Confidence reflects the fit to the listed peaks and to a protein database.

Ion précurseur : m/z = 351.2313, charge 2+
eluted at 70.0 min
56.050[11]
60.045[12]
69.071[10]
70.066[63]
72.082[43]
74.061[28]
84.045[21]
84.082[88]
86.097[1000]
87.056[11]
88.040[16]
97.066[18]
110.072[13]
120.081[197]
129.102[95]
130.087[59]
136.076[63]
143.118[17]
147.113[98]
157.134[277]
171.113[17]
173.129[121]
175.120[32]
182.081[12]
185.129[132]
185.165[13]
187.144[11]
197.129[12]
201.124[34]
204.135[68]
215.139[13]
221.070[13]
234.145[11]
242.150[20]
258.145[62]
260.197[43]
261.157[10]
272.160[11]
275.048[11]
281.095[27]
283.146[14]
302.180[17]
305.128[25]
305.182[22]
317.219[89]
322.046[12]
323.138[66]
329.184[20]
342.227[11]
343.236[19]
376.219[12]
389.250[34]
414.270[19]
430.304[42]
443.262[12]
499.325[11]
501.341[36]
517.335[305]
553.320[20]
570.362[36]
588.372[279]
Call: LASLGLK
Estimated confidence: secure, 99%
Monoisotopic mass: 700.4483 Da | Precursor error: -0.4 ppm | Matched intensity: 73% | Bond coverage: 6 of 6 | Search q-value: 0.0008 | Precursor neutral mass: 700.448 Da | Order taken from the database: none
Marked peaks:
imm. S	60.045
imm. K-NH3	84.082
imm. L/I	86.097
y1-H2O	129.102
y1-NH3	130.087
LG-CO internal	143.118
y1	147.113
a2	157.134
LG internal	171.113
SL-CO internal	173.129
b2	185.129
SL internal	201.124
SLG internal	258.145
y2	260.197
b3	272.160
y3	317.219
ASLG internal	329.184
precursor-H2O++	342.227
y4	430.304
y5-H2O	499.325
y5	517.335
y6-H2O	570.362
y6	588.372

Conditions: Species of origin: Saccharomyces cerevisiae. Conditions of this sample: treatment: anti-FLAG pull-down (bait Xrn1-FLAG); extract: SDS-PAGE in-gel tryptic digest. The proteins had been digested by trypsin. Spectra were recorded on Q Exactive using HCD fragmentation.